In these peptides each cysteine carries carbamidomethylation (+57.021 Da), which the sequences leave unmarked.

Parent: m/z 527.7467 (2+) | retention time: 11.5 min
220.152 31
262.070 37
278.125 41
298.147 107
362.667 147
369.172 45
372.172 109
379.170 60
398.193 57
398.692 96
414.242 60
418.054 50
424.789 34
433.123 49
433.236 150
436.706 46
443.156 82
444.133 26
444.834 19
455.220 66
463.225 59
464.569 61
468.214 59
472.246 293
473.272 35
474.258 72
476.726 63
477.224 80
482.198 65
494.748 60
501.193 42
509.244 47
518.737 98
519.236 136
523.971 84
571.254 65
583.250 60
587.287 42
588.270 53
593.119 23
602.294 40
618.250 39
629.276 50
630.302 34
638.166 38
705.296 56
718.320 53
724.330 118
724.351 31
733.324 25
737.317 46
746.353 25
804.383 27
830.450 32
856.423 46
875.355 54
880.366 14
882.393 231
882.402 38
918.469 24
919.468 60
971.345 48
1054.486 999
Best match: TASAHDPARE [very high]
PTMs: none; Calculated mass: 1053.4839 Da; Mass error: -4.8 ppm; Matched intensity: 45%; Bond coverage: 6 of 9; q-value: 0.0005; From protein: Aspartate carbamoyltransferase catalytic subunit (pyrB, Q9A5K4); Position in protein: 2-11; Observed mass: 1053.479 Da; Stretches of unproven order: P7-E10
Peak assignments:
| m/z | ion |
|---|---|
| 362.667 | y6^2 |
| 398.193 | y7^2 |
| 455.220 | y4-NH3 |
| 468.214 | b5 |
| 472.246 | y4 |
| 477.224 | y9^2 |
| 518.737 | precursor-H2O^2 |
| 519.236 | precursor-NH3^2 |
| 583.250 | b6 |
| 587.287 | y5 |
| 724.330 | y6 |
| 733.324 | b8-H2O |
| 882.402 | y8 |
| 1054.486 | precursor |

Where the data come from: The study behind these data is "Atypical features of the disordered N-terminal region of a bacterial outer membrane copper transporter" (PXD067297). The biological source of the sample is Caulobacter vibrioides NA1000. The sample: strain: NA1000; medium: PYE. The digesting enzyme was trypsin. The peptides were measured on timsTOF Pro.